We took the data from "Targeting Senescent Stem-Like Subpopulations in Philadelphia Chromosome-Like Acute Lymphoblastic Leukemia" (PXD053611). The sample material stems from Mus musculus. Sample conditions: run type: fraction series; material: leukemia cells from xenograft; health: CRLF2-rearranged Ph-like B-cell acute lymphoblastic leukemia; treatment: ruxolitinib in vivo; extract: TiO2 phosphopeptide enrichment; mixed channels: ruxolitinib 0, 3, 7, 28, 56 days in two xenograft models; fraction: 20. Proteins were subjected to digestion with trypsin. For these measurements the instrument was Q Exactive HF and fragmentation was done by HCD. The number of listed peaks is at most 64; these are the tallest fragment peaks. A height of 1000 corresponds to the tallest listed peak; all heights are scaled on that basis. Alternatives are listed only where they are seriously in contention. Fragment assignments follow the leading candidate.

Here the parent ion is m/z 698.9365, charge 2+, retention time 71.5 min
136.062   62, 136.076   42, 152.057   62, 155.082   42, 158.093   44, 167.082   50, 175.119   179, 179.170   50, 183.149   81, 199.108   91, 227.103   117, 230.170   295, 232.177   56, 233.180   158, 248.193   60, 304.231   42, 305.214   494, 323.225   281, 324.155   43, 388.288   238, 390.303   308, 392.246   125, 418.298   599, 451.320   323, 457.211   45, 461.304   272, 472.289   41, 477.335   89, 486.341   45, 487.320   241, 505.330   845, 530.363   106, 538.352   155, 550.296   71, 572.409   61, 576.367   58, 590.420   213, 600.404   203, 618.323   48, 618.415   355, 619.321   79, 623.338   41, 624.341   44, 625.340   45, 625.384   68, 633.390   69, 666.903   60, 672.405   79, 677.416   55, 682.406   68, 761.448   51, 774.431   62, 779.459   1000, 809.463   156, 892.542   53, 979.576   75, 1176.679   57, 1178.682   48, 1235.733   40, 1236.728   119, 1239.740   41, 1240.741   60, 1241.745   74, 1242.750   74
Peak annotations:
451.320 y1
538.352 y2
625.384 y3
682.406 y4
779.459 y5
892.542 y6
979.576 y7
418.298 b1
505.330 b2
618.415 b3
761.448 y5-H2O
487.320 b2-H2O
600.404 b3-H2O
390.303 a1
477.335 a2
590.420 a3
155.082 int. PG
305.214 cleaved tag
ID: (tmtpro)-LSLPGSSK(tmtpro)
Match confidence: secure
Modifications: a TMTpro tag on the N-terminus and a TMTpro tag on K8
Calculated monoisotopic mass: 1395.8583 Da
Error: +0.1 ppm
Matched intensity: 56%
Bond coverage: 7 of 7
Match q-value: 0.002
Taxon: Mus musculus
Order not fixed by the main ion series: none